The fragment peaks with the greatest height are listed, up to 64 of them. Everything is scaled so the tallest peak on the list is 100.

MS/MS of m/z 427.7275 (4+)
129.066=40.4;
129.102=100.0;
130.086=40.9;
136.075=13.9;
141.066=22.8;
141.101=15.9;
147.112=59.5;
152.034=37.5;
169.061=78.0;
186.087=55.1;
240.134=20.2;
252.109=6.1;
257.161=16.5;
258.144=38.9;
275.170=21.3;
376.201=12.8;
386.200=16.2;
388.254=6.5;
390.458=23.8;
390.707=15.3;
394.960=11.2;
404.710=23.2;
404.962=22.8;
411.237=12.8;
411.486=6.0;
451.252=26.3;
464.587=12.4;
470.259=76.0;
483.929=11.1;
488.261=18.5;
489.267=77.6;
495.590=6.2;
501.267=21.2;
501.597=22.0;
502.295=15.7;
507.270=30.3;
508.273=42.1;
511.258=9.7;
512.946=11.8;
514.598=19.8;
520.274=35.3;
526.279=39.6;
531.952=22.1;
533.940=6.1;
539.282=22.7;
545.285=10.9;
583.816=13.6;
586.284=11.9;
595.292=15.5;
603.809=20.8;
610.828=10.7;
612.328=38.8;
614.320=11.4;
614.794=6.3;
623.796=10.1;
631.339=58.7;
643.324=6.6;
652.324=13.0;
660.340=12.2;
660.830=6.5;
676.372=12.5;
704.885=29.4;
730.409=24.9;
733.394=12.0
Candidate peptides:
1. GQGK[GG]K[GG]NHVENLQK 85%
2. other 15%
Chemical formula: C70H118N26O24
Calculated monoisotopic mass: 1706.8812 Da
Precursor error: -0.2 ppm
Intensity explained: 49%
Bond coverage: 9 of 12
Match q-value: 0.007
Protein match: S-adenosylmethionine-dependent nucleotide dehydratase RSAD2 (Rsad2, Q8CBB9)
Taxon: Mus musculus
Observed mass: 1706.881 Da
Order taken from the database: G1-Q2, K5-H7
Annotation:
147.112: y1+
275.170: y2+
388.254: y3+
502.295: y4+
631.339: y5+
730.409: y6+
612.328: y9++
733.394: y10++
489.267: y10+++
508.273: y11+++
186.087: b2+
539.282: b8++
603.809: b9++
660.830: b10++
129.102: y1-H2O+
130.086: y1-NH3+
257.161: y2-H2O+
258.144: y2-NH3+
614.320: y5-NH3+
169.061: b2-NH3+
595.292: b9-NH3++
252.109: int NH

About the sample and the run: The sample was taken from Mus musculus. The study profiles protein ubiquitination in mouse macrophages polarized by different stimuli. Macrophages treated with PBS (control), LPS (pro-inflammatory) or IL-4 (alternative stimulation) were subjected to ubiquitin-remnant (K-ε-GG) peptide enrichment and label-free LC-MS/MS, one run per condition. Sample details: material: macrophages; treatment: lipopolysaccharide; extract: K-ε-GG ubiquitin remnant peptide enrichment. The protease here was trypsin. Instrument = Q Exactive; fragmentation = HCD.